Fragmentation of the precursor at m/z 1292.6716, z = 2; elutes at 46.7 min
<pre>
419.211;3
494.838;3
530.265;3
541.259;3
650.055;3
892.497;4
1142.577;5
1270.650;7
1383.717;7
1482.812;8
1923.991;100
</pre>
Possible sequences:
#1 FALSIEPTNEVLQSYAAYVAELR: 0.90
Modifications: none | Formula: C118H182N28O37 | Calculated mass: 2583.3221 Da | Precursor mass error: +2.5 ppm | Intensity explained: 90% | Bond coverage: 6 of 22 | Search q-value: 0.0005
Annotated peaks: 892.497 (y(8)); 1142.577 (y(10)); 1270.650 (y(11)); 1383.717 (y(12)); 1482.812 (y(13)); 1923.991 (y(17))

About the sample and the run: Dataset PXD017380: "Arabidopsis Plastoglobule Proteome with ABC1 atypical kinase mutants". Sample source (organism): Arabidopsis thaliana. Sample conditions: strain: Col-0; time: 2.5 weeks growth; medium: soil, 16 hour photoperiod. The peptides result from digestion with trypsin. Analysis was carried out on Q Exactive.